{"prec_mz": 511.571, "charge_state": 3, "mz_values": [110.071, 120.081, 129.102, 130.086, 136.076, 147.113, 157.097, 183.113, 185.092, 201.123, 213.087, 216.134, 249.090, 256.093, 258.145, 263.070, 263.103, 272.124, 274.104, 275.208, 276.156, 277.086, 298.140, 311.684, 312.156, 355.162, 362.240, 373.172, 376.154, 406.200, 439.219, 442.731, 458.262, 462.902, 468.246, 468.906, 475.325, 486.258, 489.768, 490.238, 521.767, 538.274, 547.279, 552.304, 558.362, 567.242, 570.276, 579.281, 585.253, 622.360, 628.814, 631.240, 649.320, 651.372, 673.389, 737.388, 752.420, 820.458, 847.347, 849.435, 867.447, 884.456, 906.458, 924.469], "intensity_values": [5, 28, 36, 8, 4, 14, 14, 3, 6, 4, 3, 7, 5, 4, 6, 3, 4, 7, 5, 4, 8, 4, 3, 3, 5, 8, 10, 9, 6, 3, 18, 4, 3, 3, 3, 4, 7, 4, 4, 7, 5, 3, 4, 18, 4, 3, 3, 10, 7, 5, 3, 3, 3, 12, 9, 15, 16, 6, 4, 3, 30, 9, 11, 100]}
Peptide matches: {"M(ox)EVDGTFDM(ox)ISKK": "secure"}
Share of listed intensity explained: 46% | Bond coverage: 10 of 12 | Order not shown by the fragments: M1-E2, G5-T6
Peak assignments: F immonium = 120.081, y1-H2O+ = 129.102, y1-NH3+ = 130.086, y1+ = 147.113, b2-CH4SO+ = 213.087, a2+ = 249.090, int(DGT-H2O) = 256.093, int(VDG) = 272.124, int(DGT) = 274.104, y2+ = 275.208, b2+ = 277.086, y5++ = 311.684, b3-CH4SO+ = 312.156, y3+ = 362.240, int(VDGT) = 373.172, b3+ = 376.154, y7++ = 442.731, y4+ = 475.325, y9-CH4SO++ = 489.768, precursor-CH4SO+++ = 490.238, y9++ = 521.767, y10-CH4SO++ = 547.279, y5-CH4SO+ = 558.362, y10-H2O++ = 570.276, y10++ = 579.281, b6-CH4SO+ = 585.253, y5+ = 622.360, y11++ = 628.814, b6-H2O+ = 631.240, y6-CH4SO+ = 673.389, y6+ = 737.388, y7-CH4SO+ = 820.458, b8-CH4SO+ = 847.347, y7+ = 884.456

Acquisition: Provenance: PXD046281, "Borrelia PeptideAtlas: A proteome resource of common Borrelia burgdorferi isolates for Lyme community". This sample is of Borreliella burgdorferi origin. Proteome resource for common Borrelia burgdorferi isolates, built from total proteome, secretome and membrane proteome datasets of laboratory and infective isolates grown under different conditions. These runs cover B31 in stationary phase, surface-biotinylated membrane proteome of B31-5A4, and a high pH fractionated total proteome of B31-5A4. Sample conditions: run type: fraction series; strain: B31-5A4; extract: total proteome, high pH reversed-phase fractionation; fraction: fraction 2.